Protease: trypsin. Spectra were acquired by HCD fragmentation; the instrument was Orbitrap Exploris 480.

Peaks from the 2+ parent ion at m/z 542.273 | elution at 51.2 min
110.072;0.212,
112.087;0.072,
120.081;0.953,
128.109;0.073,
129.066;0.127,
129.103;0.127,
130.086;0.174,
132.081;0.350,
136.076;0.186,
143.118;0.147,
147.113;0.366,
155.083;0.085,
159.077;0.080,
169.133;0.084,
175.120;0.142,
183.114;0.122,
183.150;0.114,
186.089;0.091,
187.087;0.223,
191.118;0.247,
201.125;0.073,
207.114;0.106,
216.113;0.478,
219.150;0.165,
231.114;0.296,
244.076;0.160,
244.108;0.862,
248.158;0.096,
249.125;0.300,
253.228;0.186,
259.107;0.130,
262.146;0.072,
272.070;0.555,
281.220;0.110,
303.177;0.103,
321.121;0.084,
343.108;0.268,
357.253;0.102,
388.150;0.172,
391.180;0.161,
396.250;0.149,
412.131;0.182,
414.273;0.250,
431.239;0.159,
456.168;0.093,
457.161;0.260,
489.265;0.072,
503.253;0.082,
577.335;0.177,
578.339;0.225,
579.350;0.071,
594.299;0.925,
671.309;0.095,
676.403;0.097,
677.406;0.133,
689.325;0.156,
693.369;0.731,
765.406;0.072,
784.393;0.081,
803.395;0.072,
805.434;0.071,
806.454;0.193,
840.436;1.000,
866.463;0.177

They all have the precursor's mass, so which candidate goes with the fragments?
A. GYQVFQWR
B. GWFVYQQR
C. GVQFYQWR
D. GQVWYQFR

Candidate B, GWFVYQQR.

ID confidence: very high
Ion assignments:
* 175.120 = y1
* 303.177 = y2
* 431.239 = y3
* 594.299 = y4
* 693.369 = y5
* 840.436 = y6
* 244.108 = b2
* 391.180 = b3
* 216.113 = a2
* 112.087 = imm(R-17)
* 120.081 = imm(F)
* 136.076 = imm(Y)